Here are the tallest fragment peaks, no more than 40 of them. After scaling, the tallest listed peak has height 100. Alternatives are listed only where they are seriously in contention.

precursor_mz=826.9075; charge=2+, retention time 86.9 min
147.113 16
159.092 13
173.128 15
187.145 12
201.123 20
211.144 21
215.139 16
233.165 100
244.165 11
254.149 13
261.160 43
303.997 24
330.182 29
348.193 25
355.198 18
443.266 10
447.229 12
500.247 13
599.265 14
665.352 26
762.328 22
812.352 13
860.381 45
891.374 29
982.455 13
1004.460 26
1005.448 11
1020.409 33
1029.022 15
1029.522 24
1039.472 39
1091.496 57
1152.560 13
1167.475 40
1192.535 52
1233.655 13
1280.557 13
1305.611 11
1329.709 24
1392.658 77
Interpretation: FISLTSLEYSDYSK (prob. 99%)
Modified residues: none
Matched intensity: 56%
Source protein: Translation initiation factor eIF2B subunit alpha (EIF2B1, Q0IIF2)
Location: 75-88
Protein's organism: Bos taurus
Measured neutral mass: 1651.800 Da
Order taken from the database: F1-I2, S10-S13
Peaks accounted for:
m/z 147.113: y1
m/z 599.265: y5
m/z 762.328: y6
m/z 891.374: y7
m/z 1004.460: y8
m/z 1091.496: y9
m/z 1192.535: y10
m/z 1305.611: y11
m/z 1392.658: y12
m/z 261.160: b2
m/z 348.193: b3
m/z 330.182: b3-H2O
m/z 443.266: b4-H2O
m/z 233.165: a2
m/z 173.128: internal IS-CO
m/z 187.145: internal LT-CO
m/z 201.123: internal IS
m/z 215.139: internal LT
Apparently also in the isolation window: ASLTLFC[+57.0215]PEEGDWK [z=2] - y7 860.381, y8 1020.409, y9 1167.475, y10 1280.557

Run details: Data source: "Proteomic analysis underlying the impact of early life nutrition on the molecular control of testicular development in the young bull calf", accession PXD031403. The analysed material came from Bos taurus. Sample conditions: material: testes parenchyma. Cleaved with trypsin. The fragmentation method was HCD, and the measurements were made on Q Exactive.